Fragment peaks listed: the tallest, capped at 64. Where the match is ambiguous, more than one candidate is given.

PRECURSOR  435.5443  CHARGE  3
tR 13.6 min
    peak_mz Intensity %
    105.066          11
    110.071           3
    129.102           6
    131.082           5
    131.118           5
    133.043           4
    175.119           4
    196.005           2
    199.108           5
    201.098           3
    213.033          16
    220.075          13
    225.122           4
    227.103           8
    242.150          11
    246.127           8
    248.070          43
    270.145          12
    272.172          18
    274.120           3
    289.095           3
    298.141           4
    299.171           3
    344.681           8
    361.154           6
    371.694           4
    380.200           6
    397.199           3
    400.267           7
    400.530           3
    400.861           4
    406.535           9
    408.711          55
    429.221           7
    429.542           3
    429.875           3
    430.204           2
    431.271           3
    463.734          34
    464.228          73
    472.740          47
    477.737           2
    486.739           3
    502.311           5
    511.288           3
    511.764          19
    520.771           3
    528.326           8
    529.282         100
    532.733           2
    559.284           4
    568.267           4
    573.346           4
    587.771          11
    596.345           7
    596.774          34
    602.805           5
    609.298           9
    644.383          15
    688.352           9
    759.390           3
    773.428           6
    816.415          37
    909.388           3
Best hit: SC(+57.02)LQGAC(+57.02)QKPR
Confidence: 0.99
Could also be: -
Calculated mass: 1303.6125 Da
Mass error: -1.1 ppm
Explained intensity: 65%
Bond coverage: 10 of 10
Order taken from the database: none
Identified fragments: {"imm C(cam)": 133.043, "y1": 175.119, "a2": 220.075, "int. LQ": 242.150, "int. C(+57.02)L-CO": 246.127, "b2": 248.070, "y2": 272.172, "int. C(+57.02)L": 274.120, "int. C(+57.02)Q": 289.095, "int. LQG": 299.171, "y5(2+)": 344.681, "b3": 361.154, "y6(2+)": 380.200, "y3": 400.267, "y10(3+)": 406.535, "y7(2+)": 408.711, "precursor-H2O(3+)": 429.542, "precursor-H2O(3+) 13C": 429.875, "y8-NH3(2+)": 464.228, "y8(2+)": 472.740, "y9-NH3(2+)": 520.771, "y4": 528.326, "y9(2+)": 529.282, "y10(2+)": 609.298, "y5": 688.352, "y6": 759.390, "y7": 816.415}

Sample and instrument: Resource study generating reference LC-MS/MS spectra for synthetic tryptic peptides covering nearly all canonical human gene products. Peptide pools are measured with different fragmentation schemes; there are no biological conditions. Conditions of this sample: run type: standard. Fragmentation was carried out by HCD. These are synthetic peptides, not a digest.